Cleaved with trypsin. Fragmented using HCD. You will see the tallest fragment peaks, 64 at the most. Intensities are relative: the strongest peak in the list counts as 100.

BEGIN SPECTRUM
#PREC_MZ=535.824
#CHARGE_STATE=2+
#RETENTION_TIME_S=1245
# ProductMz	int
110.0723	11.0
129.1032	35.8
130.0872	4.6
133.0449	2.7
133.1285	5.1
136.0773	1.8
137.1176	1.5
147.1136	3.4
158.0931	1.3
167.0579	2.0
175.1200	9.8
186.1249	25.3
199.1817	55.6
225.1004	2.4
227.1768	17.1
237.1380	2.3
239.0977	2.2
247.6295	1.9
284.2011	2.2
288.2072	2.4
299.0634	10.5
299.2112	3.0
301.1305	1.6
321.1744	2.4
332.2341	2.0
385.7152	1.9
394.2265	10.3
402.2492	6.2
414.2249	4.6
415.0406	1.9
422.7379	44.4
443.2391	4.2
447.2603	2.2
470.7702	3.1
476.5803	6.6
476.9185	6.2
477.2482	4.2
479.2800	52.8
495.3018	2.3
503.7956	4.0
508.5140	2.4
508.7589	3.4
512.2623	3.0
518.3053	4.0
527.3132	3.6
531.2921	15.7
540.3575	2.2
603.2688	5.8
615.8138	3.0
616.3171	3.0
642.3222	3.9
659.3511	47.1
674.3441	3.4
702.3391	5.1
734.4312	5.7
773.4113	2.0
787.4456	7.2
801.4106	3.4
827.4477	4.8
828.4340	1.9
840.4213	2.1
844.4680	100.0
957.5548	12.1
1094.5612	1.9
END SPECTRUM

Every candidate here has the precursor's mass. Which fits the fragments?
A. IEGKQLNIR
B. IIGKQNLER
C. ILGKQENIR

Candidate C. Ion matches (b and y): 5 for A, 12 for B and 14 for C.

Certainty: 99%
Peak labels:
mz,ion
158.09,y1-NH3
175.12,y1
186.12,internal-GK
199.18,a2
227.18,b2
284.20,b3
288.21,y2
299.21,internal-LGK
321.17,y5-H2O 2+
385.72,y6-NH3 2+
394.23,y6 2+
402.25,y3
414.22,y7-NH3 2+
422.74,y7 2+
470.77,y8-NH3 2+
479.28,y8 2+
527.31,precursor-NH3 2+
531.29,y4
540.36,b5
642.32,y5-NH3
659.35,y5
787.45,y6
827.45,y7-NH3
844.47,y7
957.55,y8